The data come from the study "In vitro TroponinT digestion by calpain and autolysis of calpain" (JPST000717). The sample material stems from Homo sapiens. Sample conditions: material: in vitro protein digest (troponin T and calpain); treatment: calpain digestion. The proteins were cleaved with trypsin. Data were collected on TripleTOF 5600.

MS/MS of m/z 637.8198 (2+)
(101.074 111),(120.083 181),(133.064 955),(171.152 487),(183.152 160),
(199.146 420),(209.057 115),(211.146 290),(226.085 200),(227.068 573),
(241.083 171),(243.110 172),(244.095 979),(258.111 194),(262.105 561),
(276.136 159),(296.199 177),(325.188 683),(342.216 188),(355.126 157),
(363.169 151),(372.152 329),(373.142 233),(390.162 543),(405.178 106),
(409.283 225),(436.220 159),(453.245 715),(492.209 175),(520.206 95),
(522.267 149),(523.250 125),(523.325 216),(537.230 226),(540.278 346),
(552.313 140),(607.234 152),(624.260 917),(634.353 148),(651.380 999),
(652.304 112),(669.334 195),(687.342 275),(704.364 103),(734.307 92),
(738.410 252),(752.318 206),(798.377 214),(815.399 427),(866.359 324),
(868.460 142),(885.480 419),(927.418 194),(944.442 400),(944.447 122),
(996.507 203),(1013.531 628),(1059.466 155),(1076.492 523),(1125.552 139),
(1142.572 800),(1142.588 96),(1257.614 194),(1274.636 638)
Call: VVPLNQSFQEN
Match probability: 0.99
Chemical formula: C56H87N15O19; Monoisotopic mass: 1273.6303 Da; Intensity explained: 67%; Cleavages seen: 9 of 10; Protein match: Calpain-2 catalytic subunit (CAPN2, P17655); Protein's organism: Homo sapiens; Observed mass: 1273.625 Da; Termini: one end was not made by the enzyme
Marked peaks: 120.083 -> immonium F; 171.152 -> a2; 199.146 -> b2; 243.110 -> internal NQ; 244.095 -> y2-H2O; 262.105 -> y2; 276.136 -> internal FQ; 296.199 -> b3; 325.188 -> internal PLN; 372.152 -> y3-H2O; 373.142 -> y3-NH3; 390.162 -> y3; 405.178 -> internal FQE; 409.283 -> b4; 453.245 -> internal PLNQ; 492.209 -> internal SFQE; 520.206 -> y4-NH3; 523.325 -> b5; 537.230 -> y4; 540.278 -> internal PLNQS; 607.234 -> y5-NH3; 624.260 -> y5; 634.353 -> b6-NH3; 651.380 -> b6; 687.342 -> internal PLNQSF; 734.307 -> y6-H2O; 738.410 -> b7; 752.318 -> y6; 866.359 -> y7; 868.460 -> b8-NH3; 885.480 -> b8; 996.507 -> b9-NH3; 1013.531 -> b9; 1059.466 -> y9-NH3; 1076.492 -> y9; 1125.552 -> b10-NH3; 1142.588 -> b10; 1274.636 -> prec